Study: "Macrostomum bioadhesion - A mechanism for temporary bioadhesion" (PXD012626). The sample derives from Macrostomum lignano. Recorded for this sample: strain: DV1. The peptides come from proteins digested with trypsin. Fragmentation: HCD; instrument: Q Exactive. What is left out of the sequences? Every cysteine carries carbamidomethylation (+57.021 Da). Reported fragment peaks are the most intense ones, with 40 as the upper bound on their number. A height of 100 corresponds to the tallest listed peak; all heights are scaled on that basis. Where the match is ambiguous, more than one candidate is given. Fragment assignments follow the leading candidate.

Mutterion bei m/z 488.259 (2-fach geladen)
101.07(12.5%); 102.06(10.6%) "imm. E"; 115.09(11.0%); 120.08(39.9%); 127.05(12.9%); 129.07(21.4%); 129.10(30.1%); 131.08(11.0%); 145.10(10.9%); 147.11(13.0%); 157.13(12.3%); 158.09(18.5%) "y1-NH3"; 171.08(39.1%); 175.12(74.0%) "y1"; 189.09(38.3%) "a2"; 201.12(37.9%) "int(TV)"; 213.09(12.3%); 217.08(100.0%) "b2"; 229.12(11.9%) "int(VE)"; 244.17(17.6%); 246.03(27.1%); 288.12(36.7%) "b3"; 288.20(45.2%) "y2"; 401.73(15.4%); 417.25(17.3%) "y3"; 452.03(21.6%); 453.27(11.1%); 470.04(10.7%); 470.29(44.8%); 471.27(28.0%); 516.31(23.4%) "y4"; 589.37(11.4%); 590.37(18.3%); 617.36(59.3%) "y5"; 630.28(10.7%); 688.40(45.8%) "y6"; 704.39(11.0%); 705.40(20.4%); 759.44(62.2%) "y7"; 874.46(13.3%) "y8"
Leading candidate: TDAATVELR [0.99]
Mods: none
Molecular formula: C40H70N12O16
Theoretical neutral mass: 974.5033 Da
Explained intensity: 56%
Bonds covered: 8 of 8
From protein: Single-stranded DNA-binding protein (BOX15_Mlig002424g1, A0A267DU37)
Position in protein: 45-53
Species: Macrostomum lignano
Residues the ladder does not order: none